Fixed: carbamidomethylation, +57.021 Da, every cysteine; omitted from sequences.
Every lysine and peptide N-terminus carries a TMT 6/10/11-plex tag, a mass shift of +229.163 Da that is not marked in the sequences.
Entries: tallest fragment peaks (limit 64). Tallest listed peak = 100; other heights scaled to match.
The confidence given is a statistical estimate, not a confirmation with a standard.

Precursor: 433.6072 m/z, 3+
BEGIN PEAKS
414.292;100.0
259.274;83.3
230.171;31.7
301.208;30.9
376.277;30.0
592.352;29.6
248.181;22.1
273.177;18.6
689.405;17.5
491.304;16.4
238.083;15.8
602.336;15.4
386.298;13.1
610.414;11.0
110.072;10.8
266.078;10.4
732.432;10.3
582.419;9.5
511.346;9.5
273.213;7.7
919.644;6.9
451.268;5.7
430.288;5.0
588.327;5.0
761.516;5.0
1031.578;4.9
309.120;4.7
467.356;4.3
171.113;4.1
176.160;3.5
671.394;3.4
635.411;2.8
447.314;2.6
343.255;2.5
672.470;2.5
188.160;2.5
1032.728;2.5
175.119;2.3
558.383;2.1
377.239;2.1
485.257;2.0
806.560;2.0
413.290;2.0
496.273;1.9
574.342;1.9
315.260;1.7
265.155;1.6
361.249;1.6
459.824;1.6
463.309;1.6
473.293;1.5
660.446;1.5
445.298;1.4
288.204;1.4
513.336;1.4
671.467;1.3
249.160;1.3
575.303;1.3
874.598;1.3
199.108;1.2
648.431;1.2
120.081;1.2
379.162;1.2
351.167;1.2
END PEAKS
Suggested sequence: ALPVPTDK
Probability: 0.99
Modifications: only the fixed ones
Error: -1.0 ppm
Share of listed intensity explained: 53%
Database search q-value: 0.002
Order not fixed by the main ion series: none
Annotation:
414.292	b2
230.171	intact tag
301.208	b1
376.277	y1
592.352	y3
689.405	y4
491.304	y2
386.298	a2
610.414	b4
582.419	a4
511.346	b3
273.213	a1
171.113	PT-CO internal
671.394	y4-H2O
574.342	y3-H2O
473.293	y2-H2O
199.108	PT internal

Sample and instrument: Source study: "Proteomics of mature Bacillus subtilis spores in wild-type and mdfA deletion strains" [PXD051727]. Derived from Bacillus subtilis PY79. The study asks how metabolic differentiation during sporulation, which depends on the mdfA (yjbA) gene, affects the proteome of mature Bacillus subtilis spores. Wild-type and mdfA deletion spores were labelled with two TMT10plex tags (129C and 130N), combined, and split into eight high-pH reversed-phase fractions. Sample details: strain: PY79; material: mature spores; extract: high pH reversed-phase peptide fraction; fraction: 5. Protein digestion was performed with trypsin. Instrument used: Orbitrap Fusion.